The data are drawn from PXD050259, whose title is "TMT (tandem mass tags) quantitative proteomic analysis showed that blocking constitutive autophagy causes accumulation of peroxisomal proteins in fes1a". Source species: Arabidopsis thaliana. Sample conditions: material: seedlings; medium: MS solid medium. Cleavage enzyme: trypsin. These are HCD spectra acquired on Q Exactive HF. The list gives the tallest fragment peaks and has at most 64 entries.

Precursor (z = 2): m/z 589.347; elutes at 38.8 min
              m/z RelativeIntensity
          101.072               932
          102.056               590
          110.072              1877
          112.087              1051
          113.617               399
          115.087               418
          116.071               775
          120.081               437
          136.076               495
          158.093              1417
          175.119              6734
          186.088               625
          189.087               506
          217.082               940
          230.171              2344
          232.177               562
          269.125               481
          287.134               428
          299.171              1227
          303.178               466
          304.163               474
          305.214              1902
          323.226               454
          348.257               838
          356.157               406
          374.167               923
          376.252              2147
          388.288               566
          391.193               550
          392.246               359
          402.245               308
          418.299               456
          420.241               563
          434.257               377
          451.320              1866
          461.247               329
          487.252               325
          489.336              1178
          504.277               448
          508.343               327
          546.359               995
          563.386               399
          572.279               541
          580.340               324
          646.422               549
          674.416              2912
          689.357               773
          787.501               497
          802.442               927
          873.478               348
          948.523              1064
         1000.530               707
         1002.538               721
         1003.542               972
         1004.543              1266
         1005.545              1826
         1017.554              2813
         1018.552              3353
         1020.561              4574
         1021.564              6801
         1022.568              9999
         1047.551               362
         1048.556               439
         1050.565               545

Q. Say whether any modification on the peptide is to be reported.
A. Yep: a TMTpro tag on the N-terminus.

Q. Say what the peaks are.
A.
- 175.119: y1
- 674.416: b4
- 376.252: b1
- 305.214: tag ion
- 158.093: y1-NH3
- 299.171: LGQ internal
- 489.336: b2
- 112.087: immonium R-NH3
- 546.359: b3
- 101.072: immonium Q
- 802.442: y7
- 374.167: y3-NH3
- 348.257: a1
- 689.357: y6
- 102.056: immonium E
- 391.193: y3
- 646.422: a4
- 787.501: b5
- 304.163: y2
- 504.277: y4
- 287.134: y2-NH3
- 487.252: y4-NH3
- 580.340: p-H2O++

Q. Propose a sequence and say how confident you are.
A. (+304.21)-ALGQISER - 0.99

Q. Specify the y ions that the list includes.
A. y1, y2, y3, y4, y6 and y7.